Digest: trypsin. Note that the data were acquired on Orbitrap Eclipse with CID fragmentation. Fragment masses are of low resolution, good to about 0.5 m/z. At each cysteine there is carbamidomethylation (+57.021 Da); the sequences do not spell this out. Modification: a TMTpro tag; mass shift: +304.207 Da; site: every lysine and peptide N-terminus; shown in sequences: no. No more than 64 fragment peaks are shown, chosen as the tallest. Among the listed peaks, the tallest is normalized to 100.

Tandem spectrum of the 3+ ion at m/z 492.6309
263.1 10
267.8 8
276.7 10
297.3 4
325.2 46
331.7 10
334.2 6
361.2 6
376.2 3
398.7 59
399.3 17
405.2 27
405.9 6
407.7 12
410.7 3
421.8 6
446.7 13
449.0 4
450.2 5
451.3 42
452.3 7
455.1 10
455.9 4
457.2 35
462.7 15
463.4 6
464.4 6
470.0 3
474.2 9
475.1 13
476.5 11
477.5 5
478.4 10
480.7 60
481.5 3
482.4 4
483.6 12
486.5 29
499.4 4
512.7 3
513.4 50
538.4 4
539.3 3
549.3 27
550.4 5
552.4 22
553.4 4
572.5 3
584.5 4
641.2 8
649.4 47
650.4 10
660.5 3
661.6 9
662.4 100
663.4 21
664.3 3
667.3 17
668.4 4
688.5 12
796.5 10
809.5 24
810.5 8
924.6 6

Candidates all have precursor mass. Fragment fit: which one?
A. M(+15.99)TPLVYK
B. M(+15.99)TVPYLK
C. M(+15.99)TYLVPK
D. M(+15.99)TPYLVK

Choice D (M(+15.99)TPYLVK).

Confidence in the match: 0.85
Other candidates: PFLFDTK - 0.05
Fragment annotation, assuming the first: 407.7 is b(4)++, 451.3 is y(1)+, 462.7 is y(5)++